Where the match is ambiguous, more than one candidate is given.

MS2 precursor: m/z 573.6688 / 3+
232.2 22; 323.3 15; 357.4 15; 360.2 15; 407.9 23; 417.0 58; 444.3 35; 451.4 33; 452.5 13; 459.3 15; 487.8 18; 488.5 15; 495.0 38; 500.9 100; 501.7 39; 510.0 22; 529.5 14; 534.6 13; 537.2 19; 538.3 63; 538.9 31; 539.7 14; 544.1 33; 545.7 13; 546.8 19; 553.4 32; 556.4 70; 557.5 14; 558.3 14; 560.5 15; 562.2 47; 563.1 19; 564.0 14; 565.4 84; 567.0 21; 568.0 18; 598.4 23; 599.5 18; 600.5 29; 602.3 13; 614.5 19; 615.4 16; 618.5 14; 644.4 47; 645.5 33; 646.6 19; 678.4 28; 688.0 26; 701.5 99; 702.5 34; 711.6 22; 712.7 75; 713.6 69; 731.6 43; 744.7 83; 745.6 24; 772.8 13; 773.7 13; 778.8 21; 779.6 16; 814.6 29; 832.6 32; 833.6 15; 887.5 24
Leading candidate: (tmtpro)-IVTITWGGQNIGR
Conf.: near certain, 99%
PTMs: a TMTpro tag on the N-terminus; Elemental formula: C71[13C]7H128N20[15N]2O21; Precursor mass error: +2.7 ppm; Share of listed intensity explained: 41%; Taxon: Homo sapiens; Measured neutral mass: 1717.985 Da; Specificity: one end was not made by the enzyme
Matched peaks: y2 (232.2), y4 (459.3), y6 (644.4), y7 (701.5), y8 (887.5), y8++ (444.3), y9++ (495.0), y11++ (602.3), b3 (618.5), b4 (731.6), b5 (832.6), b6++ (510.0), b7++ (538.3), b8++ (567.0), b10++ (688.0), b11++ (744.7), b3-H2O (600.5), b5-H2O (814.6), b6-H2O++ (500.9), y7 isotope (702.5), b5 isotope (833.6)

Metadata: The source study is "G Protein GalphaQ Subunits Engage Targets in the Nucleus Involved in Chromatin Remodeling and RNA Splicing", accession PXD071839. Sampled organism(s): Homo sapiens. Recorded for this sample: strain: HEK293A; material: cells; extract: streptavidin pulldown of biotinylated proteins; multiplexed conditions: Galphaq(Q209L)-TurboID, Galphaq(wild type)-TurboID, TurboID-CaaX control. The peptides result from digestion with trypsin. Instrument: Orbitrap Fusion (fragmentation by CID). MS2 resolution: low (0.5 m/z tolerance).